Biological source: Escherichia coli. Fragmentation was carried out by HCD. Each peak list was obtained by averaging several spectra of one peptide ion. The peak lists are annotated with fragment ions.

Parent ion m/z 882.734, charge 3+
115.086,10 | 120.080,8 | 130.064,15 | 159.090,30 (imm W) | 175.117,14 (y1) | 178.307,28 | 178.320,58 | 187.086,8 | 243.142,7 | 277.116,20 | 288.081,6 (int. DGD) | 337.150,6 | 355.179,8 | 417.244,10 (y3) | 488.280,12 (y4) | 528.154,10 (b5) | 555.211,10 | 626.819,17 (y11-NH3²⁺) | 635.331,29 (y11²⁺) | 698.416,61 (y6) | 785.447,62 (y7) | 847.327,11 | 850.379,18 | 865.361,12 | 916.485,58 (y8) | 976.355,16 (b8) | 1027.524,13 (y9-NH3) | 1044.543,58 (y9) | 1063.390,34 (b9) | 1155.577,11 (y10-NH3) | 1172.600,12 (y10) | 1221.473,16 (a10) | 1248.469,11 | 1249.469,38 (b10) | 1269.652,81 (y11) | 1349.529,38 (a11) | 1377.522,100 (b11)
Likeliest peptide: Q[Gln->pyro-Glu]EDGDYRESWQPQQMSPLALER (prob. 99%)
Formula: C113H168N32O40S; Monoisotopic mass: 2645.1816 Da; Explained intensity: 76%; Backbone bonds with an ion: 13 of 21; Species: Escherichia coli